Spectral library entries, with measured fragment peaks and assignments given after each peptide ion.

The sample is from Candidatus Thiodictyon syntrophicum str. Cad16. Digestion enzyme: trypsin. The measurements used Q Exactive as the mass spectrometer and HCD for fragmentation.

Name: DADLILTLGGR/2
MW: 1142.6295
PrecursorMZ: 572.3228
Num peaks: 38
120.08 39
132.93 26
159.08 245 a2+
159.09 49
160.77 32
171.15 38
175.12 75 y1+
183.15 38
187.07 248 b2+
192.78 45
192.87 40
199.18 56
201.12 52 internal DL-CO
202.29 40
218.64 39
228.43 37
229.12 50 internal DL
240.49 42
272.17 50
289.16 105 y3+
302.10 840 b3+
338.18 82
378.13 44
387.19 75 a4+
400.15 51
402.24 114 y4+
415.18 242 b4+
420.70 53
483.24 59
488.88 51
503.29 387 y5+
528.26 60 b5+
546.82 58
598.37 79 y6-H2O+
616.38 999 y6+
663.99 60
729.46 568 y7+
842.55 97 y8+
Confidence: 99%